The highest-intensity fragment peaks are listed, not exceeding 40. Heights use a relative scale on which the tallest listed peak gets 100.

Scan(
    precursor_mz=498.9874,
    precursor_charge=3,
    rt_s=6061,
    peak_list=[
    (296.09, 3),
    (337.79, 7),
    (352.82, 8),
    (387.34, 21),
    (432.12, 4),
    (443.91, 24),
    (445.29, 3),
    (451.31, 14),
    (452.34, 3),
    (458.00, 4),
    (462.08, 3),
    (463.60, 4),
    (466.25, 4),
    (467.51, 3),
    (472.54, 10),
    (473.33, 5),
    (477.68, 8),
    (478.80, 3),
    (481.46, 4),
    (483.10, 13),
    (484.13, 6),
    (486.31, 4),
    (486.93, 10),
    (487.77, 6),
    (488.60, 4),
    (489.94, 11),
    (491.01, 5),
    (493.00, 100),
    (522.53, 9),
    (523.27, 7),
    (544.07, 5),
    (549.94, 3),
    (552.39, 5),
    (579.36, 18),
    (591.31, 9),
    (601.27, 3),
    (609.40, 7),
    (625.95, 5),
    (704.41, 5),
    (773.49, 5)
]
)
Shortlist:
* (tmtpro)-QQLVLGTK(tmtpro), probability 85%
* (tmtpro)-IQNLLGTK(tmtpro), probability 15%
Another sequence also explains some of the peaks.
Modifications: a TMTpro tag on the N-terminus and a TMTpro tag on K8
Mass error: -1.5 ppm
Source protein: Breast cancer type 2 susceptibility protein (BRCA2, P51587)
Precursor neutral mass: 1493.940 Da
Residues the ladder does not order: Q1-V4
Identified fragments, taking the likeliest candidate:
* 451.31 = y1
* 552.39 = y2
* 609.40 = y3
* 773.49 = b4
* 387.34 = b4++
* 443.91 = b5++
* 472.54 = b6++
* 591.31 = y3-H2O
* 352.82 = y4-H2O++
* 493.00 = p-H2O+++
* 452.34 = y1 isotope

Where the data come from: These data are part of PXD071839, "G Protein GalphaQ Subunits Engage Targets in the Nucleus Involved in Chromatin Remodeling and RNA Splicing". Source species: Homo sapiens. Experimental condition: strain: HEK293A; material: cells; extract: streptavidin pulldown of biotinylated proteins; multiplexed conditions: Galphaq(Q209L)-TurboID, Galphaq(wild type)-TurboID, TurboID-CaaX control. Cleavage enzyme: trypsin. Measured on Orbitrap Fusion (CID). MS2 resolution: low (0.5 m/z tolerance).